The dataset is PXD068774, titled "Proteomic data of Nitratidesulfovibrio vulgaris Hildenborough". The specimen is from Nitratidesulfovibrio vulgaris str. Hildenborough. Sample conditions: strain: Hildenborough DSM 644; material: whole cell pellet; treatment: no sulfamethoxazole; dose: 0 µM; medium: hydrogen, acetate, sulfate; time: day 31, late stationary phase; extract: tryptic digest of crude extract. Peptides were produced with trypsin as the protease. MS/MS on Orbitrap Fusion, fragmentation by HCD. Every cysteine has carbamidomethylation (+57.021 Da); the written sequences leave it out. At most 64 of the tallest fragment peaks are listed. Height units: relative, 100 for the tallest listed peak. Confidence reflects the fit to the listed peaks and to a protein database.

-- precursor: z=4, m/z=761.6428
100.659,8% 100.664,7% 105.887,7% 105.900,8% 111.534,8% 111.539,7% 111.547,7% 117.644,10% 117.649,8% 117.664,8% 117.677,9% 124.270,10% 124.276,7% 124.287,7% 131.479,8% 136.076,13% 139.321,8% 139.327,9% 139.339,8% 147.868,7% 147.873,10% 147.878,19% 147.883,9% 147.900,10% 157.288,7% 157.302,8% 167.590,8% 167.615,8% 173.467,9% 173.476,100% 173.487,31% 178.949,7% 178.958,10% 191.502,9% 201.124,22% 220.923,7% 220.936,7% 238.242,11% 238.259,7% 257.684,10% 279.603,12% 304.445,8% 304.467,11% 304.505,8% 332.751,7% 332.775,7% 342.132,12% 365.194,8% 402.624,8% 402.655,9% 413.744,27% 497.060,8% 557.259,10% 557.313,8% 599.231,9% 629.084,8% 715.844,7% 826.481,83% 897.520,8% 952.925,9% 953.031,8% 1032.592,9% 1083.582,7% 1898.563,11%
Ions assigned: 136.076 Y immonium, 201.124 a2, 342.132 internal-DPE, 413.744 y7(2+), 826.481 y7, 897.520 y8, 1083.582 y10
Best match: EVIVSTLGTAYSLGEVDPEDAAPLAEQIR, low
Observed mass: 3042.542 Da